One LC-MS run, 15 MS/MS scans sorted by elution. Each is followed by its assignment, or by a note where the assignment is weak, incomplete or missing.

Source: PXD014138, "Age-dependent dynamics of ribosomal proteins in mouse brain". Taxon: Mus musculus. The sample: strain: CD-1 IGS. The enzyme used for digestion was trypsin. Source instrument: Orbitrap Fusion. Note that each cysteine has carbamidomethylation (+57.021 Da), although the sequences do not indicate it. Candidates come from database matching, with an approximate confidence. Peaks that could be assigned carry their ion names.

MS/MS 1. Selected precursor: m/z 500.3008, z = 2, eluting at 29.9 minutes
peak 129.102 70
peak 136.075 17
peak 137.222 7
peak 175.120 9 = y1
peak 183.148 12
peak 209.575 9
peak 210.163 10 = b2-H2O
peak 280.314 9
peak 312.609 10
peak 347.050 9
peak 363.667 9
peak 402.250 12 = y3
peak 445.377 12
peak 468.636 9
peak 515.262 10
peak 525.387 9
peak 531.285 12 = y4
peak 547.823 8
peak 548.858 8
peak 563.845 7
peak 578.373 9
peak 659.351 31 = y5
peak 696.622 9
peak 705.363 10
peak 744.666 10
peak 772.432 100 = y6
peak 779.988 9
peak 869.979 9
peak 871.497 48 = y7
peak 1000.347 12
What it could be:
- KVLQEVQR	99%
Calculated mass: 998.5873 Da
Precursor error: -0.2 ppm
Intensity explained: 44%
Protein match: Thiol S-methyltransferase TMT1B (Tmt1b, Q9DD20)

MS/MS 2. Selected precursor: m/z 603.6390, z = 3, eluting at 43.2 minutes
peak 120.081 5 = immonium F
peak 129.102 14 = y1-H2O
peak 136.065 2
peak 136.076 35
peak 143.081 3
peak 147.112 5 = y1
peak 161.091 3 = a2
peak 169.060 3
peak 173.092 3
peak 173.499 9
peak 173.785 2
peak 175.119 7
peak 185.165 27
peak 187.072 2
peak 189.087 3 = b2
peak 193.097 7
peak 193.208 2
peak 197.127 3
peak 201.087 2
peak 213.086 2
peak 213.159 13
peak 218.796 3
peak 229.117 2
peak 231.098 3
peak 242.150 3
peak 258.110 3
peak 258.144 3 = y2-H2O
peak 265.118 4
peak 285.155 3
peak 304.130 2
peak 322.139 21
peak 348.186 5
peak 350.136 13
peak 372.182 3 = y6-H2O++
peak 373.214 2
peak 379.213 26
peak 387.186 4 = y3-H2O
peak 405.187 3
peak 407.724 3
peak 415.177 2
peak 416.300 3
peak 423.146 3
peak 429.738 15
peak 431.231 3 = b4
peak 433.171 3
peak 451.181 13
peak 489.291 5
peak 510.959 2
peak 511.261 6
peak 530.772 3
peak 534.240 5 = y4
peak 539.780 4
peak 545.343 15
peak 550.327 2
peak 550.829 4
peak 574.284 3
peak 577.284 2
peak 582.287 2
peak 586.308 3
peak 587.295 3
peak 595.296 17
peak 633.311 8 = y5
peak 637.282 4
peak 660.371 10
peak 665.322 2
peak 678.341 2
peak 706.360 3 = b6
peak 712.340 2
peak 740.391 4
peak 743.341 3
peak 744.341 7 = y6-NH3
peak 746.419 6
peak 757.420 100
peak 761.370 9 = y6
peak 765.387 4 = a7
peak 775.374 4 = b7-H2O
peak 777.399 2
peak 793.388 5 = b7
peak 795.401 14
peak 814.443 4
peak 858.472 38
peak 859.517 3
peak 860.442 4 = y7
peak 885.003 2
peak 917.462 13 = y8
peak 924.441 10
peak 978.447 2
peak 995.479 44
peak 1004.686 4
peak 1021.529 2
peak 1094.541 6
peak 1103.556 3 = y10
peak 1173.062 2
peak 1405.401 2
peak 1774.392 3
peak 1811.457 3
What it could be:
- TSNKFQSVGVQVEEEK	90%
Calculated mass: 1807.8952 Da
Precursor error: -0.0 ppm
Intensity explained: 15%
Protein match: Disks large-associated protein 1 (Dlgap1, Q9D415)

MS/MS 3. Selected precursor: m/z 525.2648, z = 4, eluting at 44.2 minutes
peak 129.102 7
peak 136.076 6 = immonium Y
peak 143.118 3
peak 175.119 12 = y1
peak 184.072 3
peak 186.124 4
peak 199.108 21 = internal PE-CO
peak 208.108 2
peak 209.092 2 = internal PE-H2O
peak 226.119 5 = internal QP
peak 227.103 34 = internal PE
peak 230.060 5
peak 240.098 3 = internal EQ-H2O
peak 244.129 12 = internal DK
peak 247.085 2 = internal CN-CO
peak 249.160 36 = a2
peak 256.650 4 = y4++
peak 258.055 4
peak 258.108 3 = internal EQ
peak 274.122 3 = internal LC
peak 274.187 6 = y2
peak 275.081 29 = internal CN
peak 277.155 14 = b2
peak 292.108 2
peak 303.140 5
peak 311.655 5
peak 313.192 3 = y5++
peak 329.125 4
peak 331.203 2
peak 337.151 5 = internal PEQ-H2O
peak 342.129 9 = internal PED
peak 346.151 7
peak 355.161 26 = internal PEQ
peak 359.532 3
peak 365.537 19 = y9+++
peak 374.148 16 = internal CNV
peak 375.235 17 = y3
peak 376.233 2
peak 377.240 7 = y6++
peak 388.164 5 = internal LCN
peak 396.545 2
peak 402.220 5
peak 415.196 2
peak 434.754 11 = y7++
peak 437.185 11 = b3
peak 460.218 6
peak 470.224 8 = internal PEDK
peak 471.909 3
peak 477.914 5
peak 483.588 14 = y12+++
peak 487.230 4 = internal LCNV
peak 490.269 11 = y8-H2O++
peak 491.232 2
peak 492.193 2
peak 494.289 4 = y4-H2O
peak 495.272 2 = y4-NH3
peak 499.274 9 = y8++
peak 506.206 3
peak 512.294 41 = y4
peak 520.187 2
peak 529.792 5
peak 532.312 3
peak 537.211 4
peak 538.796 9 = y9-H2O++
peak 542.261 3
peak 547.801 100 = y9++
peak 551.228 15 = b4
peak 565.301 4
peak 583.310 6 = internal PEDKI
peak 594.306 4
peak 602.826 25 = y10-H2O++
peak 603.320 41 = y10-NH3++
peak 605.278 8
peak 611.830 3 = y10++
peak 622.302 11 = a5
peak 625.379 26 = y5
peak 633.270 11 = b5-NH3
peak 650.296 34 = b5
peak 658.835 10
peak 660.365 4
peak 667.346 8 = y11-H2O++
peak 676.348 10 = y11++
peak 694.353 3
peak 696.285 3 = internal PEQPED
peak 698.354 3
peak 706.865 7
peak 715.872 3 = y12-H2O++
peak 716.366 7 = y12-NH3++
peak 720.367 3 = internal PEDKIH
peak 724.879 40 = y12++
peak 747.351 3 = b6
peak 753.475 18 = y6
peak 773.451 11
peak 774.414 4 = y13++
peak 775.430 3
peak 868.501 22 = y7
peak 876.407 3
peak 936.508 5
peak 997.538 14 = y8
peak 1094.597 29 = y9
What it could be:
- YLCNVPEQPEDKIHTVR	99%
Calculated mass: 2097.0313 Da
Precursor error: -0.6 ppm
Intensity explained: 83%
Protein match: Long-chain fatty acid transport protein 5 (Slc27a5, Q4LDG0)

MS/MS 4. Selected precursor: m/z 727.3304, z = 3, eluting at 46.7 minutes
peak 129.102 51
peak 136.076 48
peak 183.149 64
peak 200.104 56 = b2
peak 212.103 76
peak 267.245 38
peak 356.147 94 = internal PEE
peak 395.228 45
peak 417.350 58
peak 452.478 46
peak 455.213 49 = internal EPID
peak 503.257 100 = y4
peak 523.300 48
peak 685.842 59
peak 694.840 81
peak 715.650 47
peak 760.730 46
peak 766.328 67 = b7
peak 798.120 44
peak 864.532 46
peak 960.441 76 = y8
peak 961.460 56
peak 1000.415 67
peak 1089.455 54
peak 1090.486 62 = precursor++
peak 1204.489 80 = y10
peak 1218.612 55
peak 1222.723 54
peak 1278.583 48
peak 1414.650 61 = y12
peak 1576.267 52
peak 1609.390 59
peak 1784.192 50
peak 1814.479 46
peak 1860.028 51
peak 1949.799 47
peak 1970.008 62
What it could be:
- AQPNPEEPIDEDENVQAER	90%
Calculated mass: 2178.9665 Da
Precursor error: +1.3 ppm
Intensity explained: 30%
Protein match: ATP-binding cassette sub-family A member 6 (Abca6, Q8K441)

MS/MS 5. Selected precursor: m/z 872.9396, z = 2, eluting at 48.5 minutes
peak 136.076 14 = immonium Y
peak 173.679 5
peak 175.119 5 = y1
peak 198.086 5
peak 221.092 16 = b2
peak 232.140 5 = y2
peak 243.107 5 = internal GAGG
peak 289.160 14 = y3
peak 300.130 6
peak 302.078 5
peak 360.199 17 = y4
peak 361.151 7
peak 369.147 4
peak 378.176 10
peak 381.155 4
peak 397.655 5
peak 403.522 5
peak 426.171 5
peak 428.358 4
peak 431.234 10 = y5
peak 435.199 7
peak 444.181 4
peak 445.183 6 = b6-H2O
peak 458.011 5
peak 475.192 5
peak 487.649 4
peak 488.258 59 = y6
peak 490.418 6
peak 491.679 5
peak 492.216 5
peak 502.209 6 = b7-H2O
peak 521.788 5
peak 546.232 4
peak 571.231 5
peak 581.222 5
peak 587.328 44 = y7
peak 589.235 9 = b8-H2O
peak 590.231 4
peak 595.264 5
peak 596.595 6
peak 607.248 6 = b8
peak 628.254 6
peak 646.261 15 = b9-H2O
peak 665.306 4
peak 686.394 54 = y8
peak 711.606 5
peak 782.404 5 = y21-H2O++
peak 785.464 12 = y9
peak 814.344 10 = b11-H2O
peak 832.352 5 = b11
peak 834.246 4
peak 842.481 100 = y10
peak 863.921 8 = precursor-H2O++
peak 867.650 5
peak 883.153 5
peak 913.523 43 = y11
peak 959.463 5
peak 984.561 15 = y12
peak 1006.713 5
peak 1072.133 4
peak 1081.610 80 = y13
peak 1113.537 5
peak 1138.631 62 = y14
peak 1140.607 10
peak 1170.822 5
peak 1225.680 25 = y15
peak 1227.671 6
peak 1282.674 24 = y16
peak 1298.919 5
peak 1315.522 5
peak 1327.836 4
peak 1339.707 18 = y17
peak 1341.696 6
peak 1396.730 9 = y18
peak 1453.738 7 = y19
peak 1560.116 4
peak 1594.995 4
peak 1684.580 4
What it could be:
- YGAGGGGSGPAAGVVVGAAGGR	99%
Calculated mass: 1743.8652 Da
Precursor error: -0.3 ppm
Intensity explained: 74%

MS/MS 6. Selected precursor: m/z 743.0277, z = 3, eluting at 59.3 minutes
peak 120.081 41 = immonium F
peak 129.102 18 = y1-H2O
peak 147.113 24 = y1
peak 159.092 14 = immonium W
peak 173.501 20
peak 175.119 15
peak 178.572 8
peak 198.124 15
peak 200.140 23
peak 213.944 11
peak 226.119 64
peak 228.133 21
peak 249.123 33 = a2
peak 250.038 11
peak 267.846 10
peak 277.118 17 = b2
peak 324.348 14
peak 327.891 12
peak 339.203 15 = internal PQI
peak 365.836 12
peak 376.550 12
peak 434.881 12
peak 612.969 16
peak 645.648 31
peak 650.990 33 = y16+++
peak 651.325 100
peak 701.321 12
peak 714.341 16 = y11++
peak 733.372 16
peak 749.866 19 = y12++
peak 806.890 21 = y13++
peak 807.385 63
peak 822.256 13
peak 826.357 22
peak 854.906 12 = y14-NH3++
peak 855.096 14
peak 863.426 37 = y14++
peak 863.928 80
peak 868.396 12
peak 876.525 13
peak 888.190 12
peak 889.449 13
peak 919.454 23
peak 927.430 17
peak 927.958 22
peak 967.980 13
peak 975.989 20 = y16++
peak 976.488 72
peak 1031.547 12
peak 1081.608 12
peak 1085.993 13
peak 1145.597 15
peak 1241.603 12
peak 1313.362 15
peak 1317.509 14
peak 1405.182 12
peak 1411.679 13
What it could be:
- FEPQINAEESEIRYSTWK	90%
Calculated mass: 2226.0593 Da
Precursor error: +0.9 ppm
Intensity explained: 25%
Protein match: Glycerol kinase (Gk, Q64516)

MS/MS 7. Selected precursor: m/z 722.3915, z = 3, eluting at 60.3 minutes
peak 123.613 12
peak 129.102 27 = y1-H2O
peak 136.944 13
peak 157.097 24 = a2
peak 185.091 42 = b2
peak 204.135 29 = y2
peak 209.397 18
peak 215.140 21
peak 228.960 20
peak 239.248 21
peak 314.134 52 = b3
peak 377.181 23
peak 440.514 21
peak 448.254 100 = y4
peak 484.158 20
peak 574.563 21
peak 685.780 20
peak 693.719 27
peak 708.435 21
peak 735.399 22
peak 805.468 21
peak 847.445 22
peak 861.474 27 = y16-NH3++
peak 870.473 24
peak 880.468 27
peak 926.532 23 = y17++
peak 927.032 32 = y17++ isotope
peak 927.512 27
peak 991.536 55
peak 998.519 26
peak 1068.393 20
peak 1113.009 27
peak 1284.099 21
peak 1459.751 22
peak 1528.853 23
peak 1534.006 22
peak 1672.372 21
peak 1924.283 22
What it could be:
- SPEIQEALHKEVTGVVPFGK	60%

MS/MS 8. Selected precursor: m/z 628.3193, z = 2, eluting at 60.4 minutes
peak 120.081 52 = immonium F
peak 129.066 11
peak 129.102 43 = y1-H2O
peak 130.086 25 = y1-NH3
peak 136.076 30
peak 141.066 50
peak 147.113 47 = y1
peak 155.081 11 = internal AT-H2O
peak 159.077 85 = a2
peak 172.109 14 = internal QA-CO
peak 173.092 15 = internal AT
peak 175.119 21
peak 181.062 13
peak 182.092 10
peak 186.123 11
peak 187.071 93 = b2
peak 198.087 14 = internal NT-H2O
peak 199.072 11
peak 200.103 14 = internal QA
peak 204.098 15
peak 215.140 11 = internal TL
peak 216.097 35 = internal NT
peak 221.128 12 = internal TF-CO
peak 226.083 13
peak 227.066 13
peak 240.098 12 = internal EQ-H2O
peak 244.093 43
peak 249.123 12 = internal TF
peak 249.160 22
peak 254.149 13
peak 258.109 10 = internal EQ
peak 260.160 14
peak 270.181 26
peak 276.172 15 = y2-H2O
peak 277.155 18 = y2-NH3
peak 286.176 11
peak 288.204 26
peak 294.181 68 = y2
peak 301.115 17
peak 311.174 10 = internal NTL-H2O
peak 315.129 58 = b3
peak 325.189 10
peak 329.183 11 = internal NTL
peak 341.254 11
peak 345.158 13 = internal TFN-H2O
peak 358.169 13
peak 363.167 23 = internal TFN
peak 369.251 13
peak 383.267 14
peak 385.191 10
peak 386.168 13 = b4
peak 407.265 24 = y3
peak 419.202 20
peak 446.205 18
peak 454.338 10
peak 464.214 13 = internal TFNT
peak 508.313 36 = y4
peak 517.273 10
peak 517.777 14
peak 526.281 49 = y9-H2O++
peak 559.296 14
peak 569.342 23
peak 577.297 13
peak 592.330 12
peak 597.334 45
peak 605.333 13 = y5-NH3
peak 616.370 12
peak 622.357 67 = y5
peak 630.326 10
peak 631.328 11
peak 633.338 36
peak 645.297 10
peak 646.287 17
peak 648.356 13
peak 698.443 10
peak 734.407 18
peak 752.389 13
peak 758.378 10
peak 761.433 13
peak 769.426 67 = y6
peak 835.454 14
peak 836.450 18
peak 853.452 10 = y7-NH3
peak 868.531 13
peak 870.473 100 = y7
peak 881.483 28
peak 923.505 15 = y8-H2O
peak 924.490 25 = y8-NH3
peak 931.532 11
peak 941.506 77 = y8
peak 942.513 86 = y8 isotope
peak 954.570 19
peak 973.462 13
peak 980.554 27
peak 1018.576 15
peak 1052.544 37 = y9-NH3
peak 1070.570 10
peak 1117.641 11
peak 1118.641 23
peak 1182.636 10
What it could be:
- GEQATFNTLFK	99%
Calculated mass: 1254.6245 Da
Precursor error: -0.3 ppm
Intensity explained: 57%
Another precursor seems to contribute: NEGITALYSGLKPTM(ox)IR (3+), giving y1 175.12, b2 244.09, y2 288.20, b3 301.12, y5 633.34, y6 761.43, y9 1018.58

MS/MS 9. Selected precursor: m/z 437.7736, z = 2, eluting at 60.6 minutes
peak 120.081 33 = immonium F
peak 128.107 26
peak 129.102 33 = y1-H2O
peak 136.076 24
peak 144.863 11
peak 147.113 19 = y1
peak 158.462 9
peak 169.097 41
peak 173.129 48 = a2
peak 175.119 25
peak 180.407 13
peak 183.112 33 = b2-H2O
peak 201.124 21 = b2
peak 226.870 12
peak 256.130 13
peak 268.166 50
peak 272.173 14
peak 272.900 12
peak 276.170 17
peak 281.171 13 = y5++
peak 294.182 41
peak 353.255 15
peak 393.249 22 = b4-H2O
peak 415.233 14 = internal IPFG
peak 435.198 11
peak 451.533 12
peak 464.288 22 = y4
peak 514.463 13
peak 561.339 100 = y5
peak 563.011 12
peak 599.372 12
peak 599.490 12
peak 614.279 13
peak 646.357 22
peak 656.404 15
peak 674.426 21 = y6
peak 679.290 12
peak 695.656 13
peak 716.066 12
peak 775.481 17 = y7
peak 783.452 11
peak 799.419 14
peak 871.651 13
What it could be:
- VTIPFGIK	98%
Calculated mass: 873.5324 Da
Precursor error: +0.3 ppm
Intensity explained: 43%
Protein match: Tip-associated protein (Nxf3, Q4ZGD9)

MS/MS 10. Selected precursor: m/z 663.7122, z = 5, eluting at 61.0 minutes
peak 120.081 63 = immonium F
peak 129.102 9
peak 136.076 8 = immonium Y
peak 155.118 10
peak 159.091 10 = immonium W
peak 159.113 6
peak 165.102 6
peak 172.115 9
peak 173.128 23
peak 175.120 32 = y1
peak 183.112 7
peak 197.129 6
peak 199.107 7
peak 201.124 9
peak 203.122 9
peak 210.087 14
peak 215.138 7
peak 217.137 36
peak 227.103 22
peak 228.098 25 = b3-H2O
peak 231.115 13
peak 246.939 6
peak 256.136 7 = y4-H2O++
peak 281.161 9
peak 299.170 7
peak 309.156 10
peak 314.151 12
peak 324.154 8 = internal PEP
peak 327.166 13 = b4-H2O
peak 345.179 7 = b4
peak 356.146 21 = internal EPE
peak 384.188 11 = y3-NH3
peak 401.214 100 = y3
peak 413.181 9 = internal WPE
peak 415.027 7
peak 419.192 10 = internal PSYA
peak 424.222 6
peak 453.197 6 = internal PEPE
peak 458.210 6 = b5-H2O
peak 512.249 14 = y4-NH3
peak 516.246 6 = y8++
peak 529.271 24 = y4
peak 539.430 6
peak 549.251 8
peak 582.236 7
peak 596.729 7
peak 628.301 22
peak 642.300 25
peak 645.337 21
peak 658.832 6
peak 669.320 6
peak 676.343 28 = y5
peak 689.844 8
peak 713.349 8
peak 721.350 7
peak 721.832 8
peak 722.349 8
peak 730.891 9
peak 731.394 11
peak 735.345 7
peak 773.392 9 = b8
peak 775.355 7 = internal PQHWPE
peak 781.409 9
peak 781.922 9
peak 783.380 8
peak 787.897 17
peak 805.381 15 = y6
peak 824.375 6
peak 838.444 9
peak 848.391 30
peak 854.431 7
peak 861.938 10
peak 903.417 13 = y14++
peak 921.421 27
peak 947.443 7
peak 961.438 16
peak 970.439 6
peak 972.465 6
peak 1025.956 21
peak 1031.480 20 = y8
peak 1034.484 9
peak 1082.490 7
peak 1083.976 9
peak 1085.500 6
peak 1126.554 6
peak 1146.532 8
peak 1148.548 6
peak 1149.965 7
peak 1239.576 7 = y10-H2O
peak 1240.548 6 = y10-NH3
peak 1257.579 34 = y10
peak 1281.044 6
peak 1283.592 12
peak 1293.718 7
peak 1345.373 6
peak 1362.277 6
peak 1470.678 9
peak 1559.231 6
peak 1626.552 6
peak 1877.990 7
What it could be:
- GSTVMIPSYALHHDPQHWPEPEEFQPER	90%
Calculated mass: 3313.5251 Da
Precursor error: -0.1 ppm
Intensity explained: 41%
Protein match: Cytochrome P450 3A41 (Cyp3a41a, Q9JMA7)

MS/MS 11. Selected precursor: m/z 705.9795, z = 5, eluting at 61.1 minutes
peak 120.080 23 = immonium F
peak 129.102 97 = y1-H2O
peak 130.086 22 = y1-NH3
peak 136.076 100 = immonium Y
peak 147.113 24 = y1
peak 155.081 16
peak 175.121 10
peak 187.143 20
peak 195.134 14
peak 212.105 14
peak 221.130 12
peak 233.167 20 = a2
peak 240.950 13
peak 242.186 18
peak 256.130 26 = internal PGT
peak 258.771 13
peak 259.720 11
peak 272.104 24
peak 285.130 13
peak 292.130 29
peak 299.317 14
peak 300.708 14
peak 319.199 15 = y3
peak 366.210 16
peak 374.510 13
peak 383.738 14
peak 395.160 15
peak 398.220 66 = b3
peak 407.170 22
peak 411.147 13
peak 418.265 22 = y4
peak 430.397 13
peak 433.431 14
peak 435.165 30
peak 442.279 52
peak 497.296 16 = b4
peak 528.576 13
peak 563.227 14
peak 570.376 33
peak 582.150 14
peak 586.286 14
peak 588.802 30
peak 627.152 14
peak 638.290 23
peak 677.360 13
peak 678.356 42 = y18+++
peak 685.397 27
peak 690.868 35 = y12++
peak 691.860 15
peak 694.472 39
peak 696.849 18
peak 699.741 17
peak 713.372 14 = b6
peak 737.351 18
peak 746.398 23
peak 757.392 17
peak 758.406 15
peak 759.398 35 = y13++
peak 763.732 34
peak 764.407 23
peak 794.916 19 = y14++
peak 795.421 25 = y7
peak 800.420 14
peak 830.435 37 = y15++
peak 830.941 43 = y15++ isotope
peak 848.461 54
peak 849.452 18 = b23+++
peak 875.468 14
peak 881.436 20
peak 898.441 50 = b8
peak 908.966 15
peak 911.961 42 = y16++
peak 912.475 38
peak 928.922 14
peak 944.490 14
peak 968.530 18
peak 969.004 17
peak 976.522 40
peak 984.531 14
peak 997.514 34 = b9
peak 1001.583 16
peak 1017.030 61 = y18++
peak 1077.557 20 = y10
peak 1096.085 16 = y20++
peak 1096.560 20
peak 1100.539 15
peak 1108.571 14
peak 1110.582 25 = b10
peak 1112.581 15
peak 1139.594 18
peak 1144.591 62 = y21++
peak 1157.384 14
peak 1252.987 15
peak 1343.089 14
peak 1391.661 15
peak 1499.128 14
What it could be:
- IFHVTDNAVIKPGTPLYAAHFRPGQYVDVTAK	99%
Calculated mass: 3524.8569 Da
Precursor error: +1.2 ppm
Intensity explained: 44%
Protein match: Large ribosomal subunit protein uL3m (Mrpl3, Q99N95)

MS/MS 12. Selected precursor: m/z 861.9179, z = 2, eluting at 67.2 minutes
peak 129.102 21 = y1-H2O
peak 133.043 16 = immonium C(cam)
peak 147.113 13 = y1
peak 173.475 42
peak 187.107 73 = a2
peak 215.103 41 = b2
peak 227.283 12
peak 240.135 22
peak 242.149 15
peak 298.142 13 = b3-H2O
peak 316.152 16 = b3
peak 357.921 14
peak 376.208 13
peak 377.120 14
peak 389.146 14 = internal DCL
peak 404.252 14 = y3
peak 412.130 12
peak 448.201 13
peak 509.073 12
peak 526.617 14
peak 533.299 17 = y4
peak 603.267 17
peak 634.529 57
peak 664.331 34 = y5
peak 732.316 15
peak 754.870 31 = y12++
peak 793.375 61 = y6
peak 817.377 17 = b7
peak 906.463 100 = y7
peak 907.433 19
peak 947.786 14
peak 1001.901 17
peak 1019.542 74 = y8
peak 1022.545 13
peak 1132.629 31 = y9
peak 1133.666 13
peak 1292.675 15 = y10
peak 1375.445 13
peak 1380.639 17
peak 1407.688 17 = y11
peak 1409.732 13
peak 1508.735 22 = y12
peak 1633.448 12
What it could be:
- DVTDCLLIEMEKEK	99%
Calculated mass: 1721.8216 Da
Precursor error: -0.2 ppm
Intensity explained: 61%
Protein match: Cytochrome P450 2E1 (Cyp2e1, Q05421)

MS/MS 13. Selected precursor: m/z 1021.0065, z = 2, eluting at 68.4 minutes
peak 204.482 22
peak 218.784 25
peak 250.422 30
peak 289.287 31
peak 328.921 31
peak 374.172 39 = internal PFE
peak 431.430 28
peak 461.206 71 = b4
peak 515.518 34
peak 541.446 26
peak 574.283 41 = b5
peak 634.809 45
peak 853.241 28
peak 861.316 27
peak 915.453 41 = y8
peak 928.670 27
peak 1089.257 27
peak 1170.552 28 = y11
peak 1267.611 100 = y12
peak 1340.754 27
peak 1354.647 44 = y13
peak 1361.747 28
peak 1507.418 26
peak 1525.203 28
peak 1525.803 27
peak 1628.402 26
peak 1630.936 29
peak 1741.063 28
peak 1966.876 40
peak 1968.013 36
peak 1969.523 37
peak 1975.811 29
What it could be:
- SPFEIISPPASPPEMTGQR	90%
Calculated mass: 2039.9986 Da
Precursor error: -0.1 ppm
Intensity explained: 33%
Protein match: Microtubule-associated protein 1A (Map1a, Q9QYR6)

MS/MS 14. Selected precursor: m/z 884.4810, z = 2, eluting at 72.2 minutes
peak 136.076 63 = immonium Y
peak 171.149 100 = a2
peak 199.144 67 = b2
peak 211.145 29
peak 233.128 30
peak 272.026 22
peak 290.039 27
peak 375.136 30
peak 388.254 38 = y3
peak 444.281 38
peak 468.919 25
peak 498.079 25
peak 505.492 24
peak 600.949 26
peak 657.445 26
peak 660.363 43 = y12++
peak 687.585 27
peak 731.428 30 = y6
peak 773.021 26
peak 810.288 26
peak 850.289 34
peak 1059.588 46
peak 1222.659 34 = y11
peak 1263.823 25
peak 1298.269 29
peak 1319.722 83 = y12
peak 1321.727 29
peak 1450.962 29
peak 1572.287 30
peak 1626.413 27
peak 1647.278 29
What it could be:
- VVYSPYGSLATEILQK	90%
Calculated mass: 1766.9455 Da
Precursor error: +1.1 ppm
Intensity explained: 41%

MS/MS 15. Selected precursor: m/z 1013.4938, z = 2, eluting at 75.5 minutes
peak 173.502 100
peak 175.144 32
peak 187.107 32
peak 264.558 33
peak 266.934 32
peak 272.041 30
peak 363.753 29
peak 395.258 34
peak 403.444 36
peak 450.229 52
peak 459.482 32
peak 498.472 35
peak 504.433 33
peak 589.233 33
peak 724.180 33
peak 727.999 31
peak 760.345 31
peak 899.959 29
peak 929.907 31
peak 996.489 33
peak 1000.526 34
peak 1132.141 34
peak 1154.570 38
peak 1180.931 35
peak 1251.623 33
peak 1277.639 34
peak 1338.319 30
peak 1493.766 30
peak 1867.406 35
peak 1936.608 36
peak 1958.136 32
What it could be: no confident match